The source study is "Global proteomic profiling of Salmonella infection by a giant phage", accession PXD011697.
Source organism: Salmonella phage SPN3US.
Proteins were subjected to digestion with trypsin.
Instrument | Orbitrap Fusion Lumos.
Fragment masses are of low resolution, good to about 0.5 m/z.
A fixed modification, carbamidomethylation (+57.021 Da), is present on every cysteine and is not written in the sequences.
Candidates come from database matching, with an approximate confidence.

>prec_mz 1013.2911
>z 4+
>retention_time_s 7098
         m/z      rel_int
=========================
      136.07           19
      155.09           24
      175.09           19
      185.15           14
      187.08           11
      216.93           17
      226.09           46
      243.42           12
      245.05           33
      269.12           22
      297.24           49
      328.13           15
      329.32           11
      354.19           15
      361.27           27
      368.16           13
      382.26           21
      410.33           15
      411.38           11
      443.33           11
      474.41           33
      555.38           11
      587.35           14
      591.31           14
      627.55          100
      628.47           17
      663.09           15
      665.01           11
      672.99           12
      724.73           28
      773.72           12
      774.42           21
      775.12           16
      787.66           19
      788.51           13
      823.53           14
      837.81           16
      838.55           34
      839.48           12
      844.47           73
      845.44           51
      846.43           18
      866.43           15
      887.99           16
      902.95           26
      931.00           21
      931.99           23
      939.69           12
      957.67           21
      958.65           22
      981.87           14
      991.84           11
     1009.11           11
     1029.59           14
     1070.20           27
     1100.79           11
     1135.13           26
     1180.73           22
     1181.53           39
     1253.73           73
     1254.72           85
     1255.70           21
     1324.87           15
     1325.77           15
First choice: RLNLFQLSAHPGIVQEGYDETDEIAPGAALGSLLLSVR
ID confidence: probable
Alternatives: none
Mods: none | Chemical formula: C180H289N49O57 | Explained intensity: 41% | Protein's organism: Salmonella phage
Marked peaks: 136.07 imm(Y); 175.09 y1; 361.27 y3; 443.33 b7^2+; 474.41 y4; 587.35 y5; 627.55 y13^2+ or b5-NH3; 663.09 y14^2+; 724.73 b13^2+; 787.66 y7; 844.47 y8; 845.44 y8 M+1; 931.00 b17^2+; 939.69 y9-H2O; 957.67 y9; 1009.11 prec-H2O^4+; 1070.20 b19^2+; 1180.73 b10; 1253.73 y13; 1324.87 y14